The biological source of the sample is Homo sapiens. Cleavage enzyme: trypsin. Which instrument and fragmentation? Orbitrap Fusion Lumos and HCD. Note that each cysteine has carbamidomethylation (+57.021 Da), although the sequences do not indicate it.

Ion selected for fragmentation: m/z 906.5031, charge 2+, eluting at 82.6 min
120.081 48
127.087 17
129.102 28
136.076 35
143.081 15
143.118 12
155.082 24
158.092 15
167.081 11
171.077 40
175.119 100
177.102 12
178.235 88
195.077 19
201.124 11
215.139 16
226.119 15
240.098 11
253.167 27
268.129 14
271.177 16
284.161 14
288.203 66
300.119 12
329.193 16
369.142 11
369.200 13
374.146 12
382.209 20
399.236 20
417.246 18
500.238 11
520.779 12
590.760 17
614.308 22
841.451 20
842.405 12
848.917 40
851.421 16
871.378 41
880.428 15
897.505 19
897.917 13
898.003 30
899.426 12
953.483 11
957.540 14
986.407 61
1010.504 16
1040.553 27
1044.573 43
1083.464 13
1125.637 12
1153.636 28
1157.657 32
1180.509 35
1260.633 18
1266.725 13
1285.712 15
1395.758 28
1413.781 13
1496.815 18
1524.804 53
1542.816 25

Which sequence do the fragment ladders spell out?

The uncharged mass of the precursor at m/z 906.5031 (2+) is 1810.992 Da.

y ions, from the C-terminus, starting at water plus a proton (19.018):
y1 175.119: +156.101 = R
y2 288.203: +113.084 = L/I
y3 417.246: +129.043 = E
y? 957.540: +540.294 = a stretch of undetermined residues
y? 1044.573: +87.033 = S
y? 1157.657: +113.084 = L/I
y? 1285.712: +128.055 = Q
y? 1413.781: +128.069 = Q
y? 1542.816: +129.035 = E
The gap from the last y ion to the whole peptide (MH+) is 269.18, which corresponds to a gap that may be L/I + R (this step gives no order)

b series, N-terminal residue first, counted from a proton (1.007):
b? 399.236: +398.229 = a stretch of undetermined residues
b? 1040.553: +641.317 = a stretch of undetermined residues
b? 1153.636: +113.083 = L/I
b? 1266.725: +113.089 = L/I
b? 1395.758: +129.033 = E
b? 1524.804: +129.046 = E
MH+ less water exceeds the last b ion by 269.18, corresponding to a gap that may be L/I + R (this step gives no order)

Joining the ladders at b 1040.553 and y 957.540: 185.09 = a gap that may be A + N, or G + Q (this step gives no order)

From these steps alone: [269.18 Da]EQQLS[185.09 Da]LLEELR. Any L could be I.

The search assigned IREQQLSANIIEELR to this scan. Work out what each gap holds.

- IR: calculated 269.185, observed 269.18
- AN: calculated 185.080, observed 185.09
Calculated mass 1810.990 Da; observed 1810.992 Da.

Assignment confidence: 0.99
Annotated peaks:
175.119: y1 +R
288.203: y2 +L
417.246: y3 +E
957.540: y8
1044.573: y9 +S
1157.657: y10 +L
1285.712: y11 +Q
1413.781: y12 +Q
1542.816: y13 +E
399.236: b3 +IRE
1040.553: b9
520.779: b9²⁺
1153.636: b10 +I
1266.725: b11 +I
1395.758: b12 +E
1524.804: b13 +E
158.092: y1-NH3
271.177: y2-NH3
841.451: y14-NH3²⁺
253.167: b2-NH3
382.209: b3-NH3
1125.637: a10
1496.815: a13
897.505: precursor-H2O²⁺
201.124: internal-LS
898.003: precursor-H2O²⁺ iso1